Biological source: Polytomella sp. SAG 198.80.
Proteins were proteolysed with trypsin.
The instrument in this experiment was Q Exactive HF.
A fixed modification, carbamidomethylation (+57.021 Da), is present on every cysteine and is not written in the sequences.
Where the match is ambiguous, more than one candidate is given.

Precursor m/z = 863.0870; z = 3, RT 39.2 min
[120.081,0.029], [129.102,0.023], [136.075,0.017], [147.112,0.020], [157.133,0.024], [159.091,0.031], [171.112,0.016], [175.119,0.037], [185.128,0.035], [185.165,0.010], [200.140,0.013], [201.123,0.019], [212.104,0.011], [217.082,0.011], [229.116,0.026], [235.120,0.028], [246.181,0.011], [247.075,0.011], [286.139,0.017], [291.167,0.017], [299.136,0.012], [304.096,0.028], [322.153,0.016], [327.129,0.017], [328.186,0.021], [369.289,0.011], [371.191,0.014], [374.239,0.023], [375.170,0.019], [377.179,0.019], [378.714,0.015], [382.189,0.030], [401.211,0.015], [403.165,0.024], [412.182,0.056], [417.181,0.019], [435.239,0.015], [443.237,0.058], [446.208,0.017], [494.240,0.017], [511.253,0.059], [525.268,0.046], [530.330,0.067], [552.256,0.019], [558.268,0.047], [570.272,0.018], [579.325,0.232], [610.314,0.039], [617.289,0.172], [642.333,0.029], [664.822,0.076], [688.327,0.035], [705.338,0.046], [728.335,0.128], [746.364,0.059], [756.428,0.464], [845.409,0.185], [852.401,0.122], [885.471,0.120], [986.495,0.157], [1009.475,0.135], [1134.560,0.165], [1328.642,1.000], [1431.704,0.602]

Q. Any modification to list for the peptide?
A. Nope.

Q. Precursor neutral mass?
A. It is 2586.239 Da, since (m/z − 1.00728) × 3 gives that value.

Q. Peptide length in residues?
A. It contains 23 residues.

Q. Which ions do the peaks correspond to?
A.
m/z 147.112: y1 +K
m/z 246.181: y2 +V
m/z 374.239: y3 +Q
m/z 530.330: y5 +GV
m/z 756.428: y7 +PE
m/z 378.714: y7++
m/z 885.471: y8 +E
m/z 443.237: y8++
m/z 1431.704: y13
m/z 185.128: b2 +IA
m/z 688.327: b6
m/z 1009.475: b9 +SPH
m/z 129.102: y1-H2O
m/z 642.333: y6-NH3
m/z 157.133: a2
m/z 286.139: int. TSP
m/z 299.136: int. PNS
m/z 322.153: int. SPH
m/z 382.189: int. PHF
m/z 511.253: int. PEGVQ
m/z 120.081: Imm-F
m/z 159.091: Imm-W

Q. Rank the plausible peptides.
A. IATDWTSPHFPNSFTEPEGVQVK
Estimated probability: 0.99